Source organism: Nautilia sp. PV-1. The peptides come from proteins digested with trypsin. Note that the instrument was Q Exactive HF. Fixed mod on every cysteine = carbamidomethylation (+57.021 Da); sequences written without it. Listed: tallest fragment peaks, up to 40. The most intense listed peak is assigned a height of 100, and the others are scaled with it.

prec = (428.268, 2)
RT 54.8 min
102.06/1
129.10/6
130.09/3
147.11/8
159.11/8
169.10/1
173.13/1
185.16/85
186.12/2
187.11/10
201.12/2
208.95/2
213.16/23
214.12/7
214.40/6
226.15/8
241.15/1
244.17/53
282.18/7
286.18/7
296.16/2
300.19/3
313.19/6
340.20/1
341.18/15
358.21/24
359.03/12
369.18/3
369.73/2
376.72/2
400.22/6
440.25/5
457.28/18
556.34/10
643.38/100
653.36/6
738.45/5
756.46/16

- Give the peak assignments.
  147.11 is y1 +K, 244.17 is y2 +P, 358.21 is y3 +N, 457.28 is y4 +V, 556.34 is y5 +V, 643.38 is y6 +S, 756.46 is y7 +L, 213.16 is b2 +VL, 300.19 is b3 +S, 129.10 is y1-18, 130.09 is y1-17, 226.15 is y2-18, 340.20 is y3-18, 341.18 is y3-17, 440.25 is y4-17, 313.19 is y6-18^2, 738.45 is y7-18, 369.73 is y7-18^2, 282.18 is b3-18, 185.16 is a2, 159.11 is int SV-28, 169.10 is int SV-18, 173.13 is int LS-28, 186.12 is int VN-28, 187.11 is int SV, 201.12 is int LS, 214.12 is int VN, 286.18 is int SVV, 400.22 is int SVVN

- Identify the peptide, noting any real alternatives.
  VLSVVNPK, probability 0.99